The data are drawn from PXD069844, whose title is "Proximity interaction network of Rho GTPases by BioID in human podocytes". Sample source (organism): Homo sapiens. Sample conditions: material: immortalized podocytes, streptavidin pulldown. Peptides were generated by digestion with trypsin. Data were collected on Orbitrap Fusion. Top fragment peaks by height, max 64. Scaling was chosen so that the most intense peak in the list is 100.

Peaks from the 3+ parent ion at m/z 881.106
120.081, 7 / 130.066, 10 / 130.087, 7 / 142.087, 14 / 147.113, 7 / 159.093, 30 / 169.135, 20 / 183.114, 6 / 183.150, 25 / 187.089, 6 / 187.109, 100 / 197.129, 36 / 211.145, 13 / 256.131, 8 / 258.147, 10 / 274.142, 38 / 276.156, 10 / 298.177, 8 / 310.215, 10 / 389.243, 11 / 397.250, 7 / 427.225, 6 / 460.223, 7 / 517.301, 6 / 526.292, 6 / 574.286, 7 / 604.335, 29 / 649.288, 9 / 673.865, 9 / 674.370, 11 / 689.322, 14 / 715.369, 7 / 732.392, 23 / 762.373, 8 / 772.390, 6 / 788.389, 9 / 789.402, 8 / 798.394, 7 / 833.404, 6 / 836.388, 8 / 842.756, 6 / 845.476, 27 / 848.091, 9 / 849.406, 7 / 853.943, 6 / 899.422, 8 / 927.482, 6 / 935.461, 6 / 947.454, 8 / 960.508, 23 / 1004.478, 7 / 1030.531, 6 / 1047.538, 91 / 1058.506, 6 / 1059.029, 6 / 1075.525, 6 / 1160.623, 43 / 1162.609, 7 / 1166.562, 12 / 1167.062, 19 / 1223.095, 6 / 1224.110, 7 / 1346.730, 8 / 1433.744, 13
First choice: VPLSEFDFSWSK(+58.01)ISDIQSQLEK [medium]
Neutral mass: 2640.296 Da
Fragment annotation: 120.08 -> imm. F, 130.07 -> y2-17^2, 130.09 -> y1-17, 147.11 -> y1, 159.09 -> imm. W, 169.14 -> a2, 183.15 -> internal PL-28, 197.13 -> b2, 211.15 -> internal PL, 256.13 -> internal SK(+58.01)-18, 258.15 -> y2-18, 274.14 -> internal SK(+58.01), 276.16 -> y2, 298.18 -> internal PLS, 310.22 -> b3, 389.24 -> y3, 397.25 -> b4, 460.22 -> internal WSK(+58.01), 517.30 -> y4, 526.29 -> b5, 604.34 -> y5, 673.87 -> y11^2, 674.37 -> y11^2+i, 689.32 -> internal PLSEFD, 715.37 -> y6-17, 732.39 -> y6, 788.39 -> b7, 845.48 -> y7, 848.09 -> y21^3, 853.94 -> y14^2, 927.48 -> y15^2, 935.46 -> b8, 960.51 -> y8, 1004.48 -> b9-18, 1047.54 -> y9, 1058.51 -> y17^2, 1160.62 -> y10, 1166.56 -> y19^2, 1167.06 -> y19^2+i, 1223.10 -> y20^2, 1346.73 -> y11, 1433.74 -> y12